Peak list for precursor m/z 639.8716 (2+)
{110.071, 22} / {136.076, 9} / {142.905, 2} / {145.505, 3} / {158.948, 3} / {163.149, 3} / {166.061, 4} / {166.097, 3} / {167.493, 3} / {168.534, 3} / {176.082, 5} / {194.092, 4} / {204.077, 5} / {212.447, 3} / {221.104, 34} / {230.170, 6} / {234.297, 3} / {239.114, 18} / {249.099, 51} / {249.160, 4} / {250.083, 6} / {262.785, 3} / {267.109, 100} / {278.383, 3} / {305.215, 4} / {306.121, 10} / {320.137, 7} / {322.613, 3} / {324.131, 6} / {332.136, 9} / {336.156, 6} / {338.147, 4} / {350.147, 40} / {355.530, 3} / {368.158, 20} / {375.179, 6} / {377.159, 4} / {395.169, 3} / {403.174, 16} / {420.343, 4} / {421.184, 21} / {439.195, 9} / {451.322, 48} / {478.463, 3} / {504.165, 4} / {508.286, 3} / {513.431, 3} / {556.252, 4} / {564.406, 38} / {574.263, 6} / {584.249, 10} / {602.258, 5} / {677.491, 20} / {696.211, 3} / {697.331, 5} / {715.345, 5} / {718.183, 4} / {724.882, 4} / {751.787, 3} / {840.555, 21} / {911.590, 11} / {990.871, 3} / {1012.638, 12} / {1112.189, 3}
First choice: EHTAYLIK[+304.2071] (prob. 99%)
Elemental formula: C53[13C]7H96N12[15N]2O16
Monoisotopic mass: 1277.7304 Da
Precursor mass error: -1.4 ppm
Cleavages seen: 6 of 7
From protein: Cytochrome b-c1 complex subunit 1, mitochondrial (Uqcrc1, Q9CZ13)
Protein positions: 127-134
Precursor neutral mass: 1277.729 Da
Order not fixed by the main ion series: E1-H2
Fragment ions:
{110.071, 22} immonium H / {136.076, 9} immonium Y / {142.905, 2} unassigned / {145.505, 3} unassigned / {158.948, 3} unassigned / {163.149, 3} unassigned / {166.061, 4} unassigned / {166.097, 3} unassigned / {167.493, 3} unassigned / {168.534, 3} unassigned / {176.082, 5} unassigned / {194.092, 4} unassigned / {204.077, 5} unassigned / {212.447, 3} unassigned / {221.104, 34} unassigned / {230.170, 6} unassigned / {234.297, 3} unassigned / {239.114, 18} a2 / {249.099, 51} b2-H2O / {249.160, 4} unassigned / {250.083, 6} unassigned / {262.785, 3} unassigned / {267.109, 100} b2 / {278.383, 3} unassigned / {305.215, 4} tag ion / {306.121, 10} unassigned / {320.137, 7} unassigned / {322.613, 3} unassigned / {324.131, 6} unassigned / {332.136, 9} unassigned / {336.156, 6} int. TAY / {338.147, 4} unassigned / {350.147, 40} b3-H2O / {355.530, 3} unassigned / {368.158, 20} b3 / {375.179, 6} unassigned / {377.159, 4} unassigned / {395.169, 3} unassigned / {403.174, 16} unassigned / {420.343, 4} unassigned / {421.184, 21} b4-H2O / {439.195, 9} b4 / {451.322, 48} y1 / {478.463, 3} unassigned / {504.165, 4} unassigned / {508.286, 3} unassigned / {513.431, 3} unassigned / {556.252, 4} unassigned / {564.406, 38} y2 / {574.263, 6} a5 / {584.249, 10} b5-H2O / {602.258, 5} b5 / {677.491, 20} y3 / {696.211, 3} unassigned / {697.331, 5} b6-H2O / {715.345, 5} b6 / {718.183, 4} unassigned / {724.882, 4} unassigned / {751.787, 3} unassigned / {840.555, 21} y4 / {911.590, 11} y5 / {990.871, 3} unassigned / {1012.638, 12} y6 / {1112.189, 3} unassigned

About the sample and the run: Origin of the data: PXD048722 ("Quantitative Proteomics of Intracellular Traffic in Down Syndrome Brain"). Sample organism: Mus musculus. Experimental condition: strain: Ts65Dn x B6C3F1 offspring; material: cerebral cortex synaptic fraction; extract: Triton-insoluble synaptic fraction. Enzyme used for proteolysis: trypsin. The mass spectrometer was Orbitrap Fusion.